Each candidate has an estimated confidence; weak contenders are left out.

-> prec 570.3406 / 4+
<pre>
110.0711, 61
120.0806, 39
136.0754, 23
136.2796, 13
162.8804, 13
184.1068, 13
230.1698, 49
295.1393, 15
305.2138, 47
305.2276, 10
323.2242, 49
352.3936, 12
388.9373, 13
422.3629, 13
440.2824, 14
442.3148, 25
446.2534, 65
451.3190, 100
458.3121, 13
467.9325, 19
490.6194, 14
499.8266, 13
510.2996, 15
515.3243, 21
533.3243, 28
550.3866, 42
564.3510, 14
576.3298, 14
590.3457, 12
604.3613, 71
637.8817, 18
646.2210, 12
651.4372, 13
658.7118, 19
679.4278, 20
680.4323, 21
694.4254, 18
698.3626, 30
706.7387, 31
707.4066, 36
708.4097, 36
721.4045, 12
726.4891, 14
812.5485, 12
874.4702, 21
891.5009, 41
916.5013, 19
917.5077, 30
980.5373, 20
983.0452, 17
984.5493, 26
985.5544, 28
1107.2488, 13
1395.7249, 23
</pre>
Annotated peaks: 451.3190 y1 +K(tmtpro), 442.3148 y2^2 +K(tmtpro), 499.8266 y3^2 +N(deam), 564.3510 y4^2 +E, 637.8817 y5^2 +F, 694.4254 y6^2 +L, 891.5009 b5, 446.2534 b5^2, 576.3298 b7^2 +LF, 1395.7249 b9 +EN(deam), 698.3626 b9^2, 515.3243 b2-17, 874.4702 b5-17, 120.0806 imm(F), 305.2138 cleaved tag
Assignment: (tmtpro)-RAPFDLFEN(deam)K(tmtpro)K(tmtpro) (prob. 99%)
Formula: C87[13C]21H171N19[15N]6O27
Calculated mass: 2277.3303 Da
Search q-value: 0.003
Observed mass: 2277.333 Da
Order taken from the database: R1-D5

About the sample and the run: Source species: Homo sapiens. Proteolytic enzyme: trypsin. Measured on Orbitrap Exploris 480 (HCD).